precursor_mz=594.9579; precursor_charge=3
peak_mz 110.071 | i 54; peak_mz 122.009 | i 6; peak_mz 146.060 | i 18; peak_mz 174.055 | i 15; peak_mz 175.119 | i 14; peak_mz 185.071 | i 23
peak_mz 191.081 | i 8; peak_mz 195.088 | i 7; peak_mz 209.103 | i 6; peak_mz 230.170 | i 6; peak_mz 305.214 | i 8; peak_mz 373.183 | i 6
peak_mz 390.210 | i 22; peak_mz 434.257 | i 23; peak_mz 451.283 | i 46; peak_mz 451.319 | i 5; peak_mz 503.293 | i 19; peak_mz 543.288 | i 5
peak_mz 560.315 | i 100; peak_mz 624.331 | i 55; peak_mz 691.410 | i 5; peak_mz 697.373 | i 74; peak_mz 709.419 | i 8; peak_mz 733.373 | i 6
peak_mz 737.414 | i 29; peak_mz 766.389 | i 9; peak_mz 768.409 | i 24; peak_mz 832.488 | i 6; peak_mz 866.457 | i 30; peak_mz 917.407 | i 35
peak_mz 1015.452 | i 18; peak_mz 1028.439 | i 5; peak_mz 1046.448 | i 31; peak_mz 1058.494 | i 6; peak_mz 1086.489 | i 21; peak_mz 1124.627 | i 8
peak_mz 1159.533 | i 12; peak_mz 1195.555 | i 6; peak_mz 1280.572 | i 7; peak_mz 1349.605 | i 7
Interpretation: [+304.2071]-EW[+3.9949]IEC[+45.9877]AHGIGGTR
Certainty: low, 40%
Close rivals: none of these [low, 60%]
Peak identities: y6 (560.32), y7 (697.37), b2 (624.33), immonium H (110.07), y9 (917.41), y10 (1046.45), b4 (866.46), b3 (737.41), y8 (768.41), b1 (434.26), y4 (390.21), b6 (1086.49), y5 (503.29), b5 (1015.45), y1 (175.12), y11 (1159.53), tag ion (305.21), a3 (709.42), internal HG (195.09), y12 (1349.61), b8 (1280.57), y4-NH3 (373.18), a6 (1058.49), internal AH (209.10), y10-H2O (1028.44), y6-NH3 (543.29)

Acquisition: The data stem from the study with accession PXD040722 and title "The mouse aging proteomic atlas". Species sampled: Mus musculus. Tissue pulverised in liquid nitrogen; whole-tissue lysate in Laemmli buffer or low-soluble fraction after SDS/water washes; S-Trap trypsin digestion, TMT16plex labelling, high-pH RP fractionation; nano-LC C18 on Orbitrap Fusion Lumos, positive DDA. Conditions of this sample: strain: C57BL/6J; genotype: wild type; mixed in run: ages 6, 15, 24 and 30 months. Proteins were subjected to digestion with trypsin. The measurements were made on Orbitrap Fusion Lumos.